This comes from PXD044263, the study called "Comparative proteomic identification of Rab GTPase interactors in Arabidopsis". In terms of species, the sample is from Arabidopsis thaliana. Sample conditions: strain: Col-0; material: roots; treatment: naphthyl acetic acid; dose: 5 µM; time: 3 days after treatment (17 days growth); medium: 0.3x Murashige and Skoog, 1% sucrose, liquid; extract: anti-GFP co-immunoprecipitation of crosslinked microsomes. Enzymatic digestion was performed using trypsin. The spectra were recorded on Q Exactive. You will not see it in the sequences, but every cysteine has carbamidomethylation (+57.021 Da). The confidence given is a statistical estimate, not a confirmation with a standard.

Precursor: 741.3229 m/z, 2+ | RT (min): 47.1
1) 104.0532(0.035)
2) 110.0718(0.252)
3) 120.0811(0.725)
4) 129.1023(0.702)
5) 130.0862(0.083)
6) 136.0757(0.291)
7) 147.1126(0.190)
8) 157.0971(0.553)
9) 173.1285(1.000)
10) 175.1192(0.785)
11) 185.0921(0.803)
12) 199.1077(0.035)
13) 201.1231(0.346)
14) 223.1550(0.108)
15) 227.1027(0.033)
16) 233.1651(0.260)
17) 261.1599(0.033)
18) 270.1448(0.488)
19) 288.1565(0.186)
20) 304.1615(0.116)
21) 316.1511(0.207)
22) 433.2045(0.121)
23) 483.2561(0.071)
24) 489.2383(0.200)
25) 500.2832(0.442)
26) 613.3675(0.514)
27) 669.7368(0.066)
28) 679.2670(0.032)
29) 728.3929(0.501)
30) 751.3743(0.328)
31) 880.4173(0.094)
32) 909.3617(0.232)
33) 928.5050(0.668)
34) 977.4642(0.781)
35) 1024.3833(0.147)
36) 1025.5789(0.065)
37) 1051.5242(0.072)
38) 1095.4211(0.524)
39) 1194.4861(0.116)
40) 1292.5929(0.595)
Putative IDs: {"SSLVADTEMDEER": "near certain"}
Monoisotopic mass: 1480.6352 Da
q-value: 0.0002
Order taken from the database: S1-L3, T7-E8, M9-D10
Marked peaks: y1 (175.1192), y2 (304.1615), y3 (433.2045), y5 (679.2670), y7 (909.3617), y8 (1024.3833), y9 (1095.4211), y10 (1194.4861), b3 (288.1565), b3-H2O (270.1448), Imm-M (104.0532)